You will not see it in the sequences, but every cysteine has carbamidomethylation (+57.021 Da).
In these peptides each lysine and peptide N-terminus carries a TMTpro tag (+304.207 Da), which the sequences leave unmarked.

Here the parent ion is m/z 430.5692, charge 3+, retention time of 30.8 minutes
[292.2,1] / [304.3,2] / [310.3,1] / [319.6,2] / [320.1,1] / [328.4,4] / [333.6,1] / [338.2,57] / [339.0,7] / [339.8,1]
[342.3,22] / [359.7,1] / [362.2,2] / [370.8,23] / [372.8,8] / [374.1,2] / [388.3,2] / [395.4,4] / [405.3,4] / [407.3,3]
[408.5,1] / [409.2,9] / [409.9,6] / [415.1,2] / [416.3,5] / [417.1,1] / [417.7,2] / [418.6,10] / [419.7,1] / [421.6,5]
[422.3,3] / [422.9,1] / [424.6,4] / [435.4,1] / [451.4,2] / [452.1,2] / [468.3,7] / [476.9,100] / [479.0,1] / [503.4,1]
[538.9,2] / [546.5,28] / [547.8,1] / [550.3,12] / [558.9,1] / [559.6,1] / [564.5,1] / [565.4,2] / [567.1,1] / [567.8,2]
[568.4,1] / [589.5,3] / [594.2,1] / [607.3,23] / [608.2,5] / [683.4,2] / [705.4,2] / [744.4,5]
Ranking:
* IQHGPDYR, probability 99%
Modifications: only the fixed ones
Explained intensity: 70%
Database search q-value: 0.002
Protein match: Sodium/potassium-transporting ATPase subunit beta-3 (Atp1b3, P97370)
Position in protein: 135-142
Measured neutral mass: 1288.686 Da
Specificity: one end was not made by the enzyme
Ion assignments: 338.2 y2 | 342.3 b3^2 | 370.8 b4^2 | 372.8 y6^2 | 476.9 b6^2 | 546.5 b2 | 550.3 y4 | 607.3 y5 | 608.2 y5+i | 744.4 y6

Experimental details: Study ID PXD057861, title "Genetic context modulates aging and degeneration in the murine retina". Source organism: Mus musculus. Recorded for this sample: material: retina; mixed conditions: nine mouse strains at 4, 12 and 18 months, both sexes, plus pooled carrier channel. Proteolysis was carried out with trypsin. Fragment spectra were generated by CID and measured on Orbitrap Eclipse. Fragment m/z values are accurate only to about 0.5.